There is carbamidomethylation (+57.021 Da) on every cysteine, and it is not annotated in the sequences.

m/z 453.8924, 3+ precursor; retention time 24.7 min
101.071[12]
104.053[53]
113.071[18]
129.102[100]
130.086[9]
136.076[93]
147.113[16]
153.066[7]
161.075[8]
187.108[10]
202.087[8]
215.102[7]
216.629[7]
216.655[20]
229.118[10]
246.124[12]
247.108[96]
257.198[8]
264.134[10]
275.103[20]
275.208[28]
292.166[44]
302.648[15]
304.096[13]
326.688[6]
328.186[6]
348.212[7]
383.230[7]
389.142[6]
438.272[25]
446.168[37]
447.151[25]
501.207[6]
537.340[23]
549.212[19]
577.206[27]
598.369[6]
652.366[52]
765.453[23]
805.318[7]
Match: QYDGMIDVYKK - 0.99
Modified residues: none
Mass error: +1.0 ppm
Matched intensity: 75%
Bond coverage: 6 of 10
From protein: ADP/ATP translocase (A0A068Y8Z3)
Measured neutral mass: 1358.655 Da
Peak assignments:
147.113 → y1
275.208 → y2
438.272 → y3
537.340 → y4
652.366 → y5
326.688 → y5++
765.453 → y6
383.230 → y6++
129.102 → y1-H2O
130.086 → y1-NH3
257.198 → y2-H2O
275.103 → b2-NH3
389.142 → b3-H2O
446.168 → b4-H2O
447.151 → b4-NH3
577.206 → b5-H2O
805.318 → b7-H2O
101.071 → a1
264.134 → a2
187.108 → internal DV-CO
215.102 → internal DV
229.118 → internal ID
292.166 → internal YK
304.096 → internal DGM
328.186 → internal IDV
104.053 → immonium M
136.076 → immonium Y

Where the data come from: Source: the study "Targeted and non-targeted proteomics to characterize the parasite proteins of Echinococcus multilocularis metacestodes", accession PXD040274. The sample originates from Echinococcus multilocularis. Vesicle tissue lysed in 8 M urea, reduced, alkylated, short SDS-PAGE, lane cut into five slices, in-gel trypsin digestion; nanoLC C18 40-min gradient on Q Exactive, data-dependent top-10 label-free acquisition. Sample conditions: material: metacestode vesicle tissue; method: nanoLC C18, Q Exactive, data-dependent label-free. The peptides result from digestion with trypsin. Ion dissociation was performed by HCD.